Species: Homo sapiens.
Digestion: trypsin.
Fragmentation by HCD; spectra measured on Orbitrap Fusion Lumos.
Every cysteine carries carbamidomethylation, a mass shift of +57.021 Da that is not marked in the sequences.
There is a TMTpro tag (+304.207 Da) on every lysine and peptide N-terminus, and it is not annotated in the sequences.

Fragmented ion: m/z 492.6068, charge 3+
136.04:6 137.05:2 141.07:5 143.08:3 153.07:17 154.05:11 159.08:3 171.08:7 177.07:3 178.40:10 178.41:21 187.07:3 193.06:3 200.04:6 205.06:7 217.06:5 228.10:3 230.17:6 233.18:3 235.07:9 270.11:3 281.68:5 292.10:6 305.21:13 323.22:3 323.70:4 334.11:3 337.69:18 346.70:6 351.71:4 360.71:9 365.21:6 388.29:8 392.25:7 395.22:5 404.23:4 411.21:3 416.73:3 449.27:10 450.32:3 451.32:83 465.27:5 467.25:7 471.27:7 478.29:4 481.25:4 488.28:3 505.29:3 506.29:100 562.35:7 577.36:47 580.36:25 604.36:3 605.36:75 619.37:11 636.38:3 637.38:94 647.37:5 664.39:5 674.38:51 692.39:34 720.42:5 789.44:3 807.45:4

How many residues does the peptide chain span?
A total of 9 residues.

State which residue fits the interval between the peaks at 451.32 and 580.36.
They sit 129.04 apart, and that matches glutamate (E) (residue mass 129.04).

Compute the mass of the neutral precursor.
Computed: 1474.799 Da. Method: (m/z − 1.00728) × 3.

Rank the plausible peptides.
1. SGGVSM(ox)GEK: 99%

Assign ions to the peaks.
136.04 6 ?
137.05 2 ?
141.07 5 ?
143.08 3 ?
153.07 17 ?
154.05 11 ?
159.08 3 int. GE-28
171.08 7 ?
177.07 3 int. M(ox)G-28
178.40 10 ?
178.41 21 ?
187.07 3 int. GE
193.06 3 ?
200.04 6 ?
205.06 7 int. M(ox)G
217.06 5 int. SM(ox)-18
228.10 3 ?
230.17 6 ?
233.18 3 ?
235.07 9 int. SM(ox)
270.11 3 ?
281.68 5 y2-18(2+)
292.10 6 int. SM(ox)G
305.21 13 whole tag
323.22 3 ?
323.70 4 ?
334.11 3 int. M(ox)GE
337.69 18 ?
346.70 6 ?
351.71 4 ?
360.71 9 ?
365.21 6 ?
388.29 8 ?
392.25 7 b1
395.22 5 ?
404.23 4 ?
411.21 3 ?
416.73 3 ?
449.27 10 b2
450.32 3 ?
451.32 83 y1
465.27 5 ?
467.25 7 ?
471.27 7 prec-64(3+)
478.29 4 a3
481.25 4 ?
488.28 3 b3-18
505.29 3 ?
506.29 100 b3
562.35 7 y2-18
577.36 47 a4
580.36 25 y2
604.36 3 ?
605.36 75 b4
619.37 11 y3-18
636.38 3 ?
637.38 94 y3
647.37 5 ?
664.39 5 a5
674.38 51 b5-18
692.39 34 b5
720.42 5 y4-64
789.44 3 ?
807.45 4 y5-64

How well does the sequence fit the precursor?
Calculated m/z: 492.6055; error: +2.6 ppm.

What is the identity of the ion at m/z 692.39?
You are looking at b5 at m/z 692.39, which corresponds to the first 5 residues (SGGVS), charge 1+.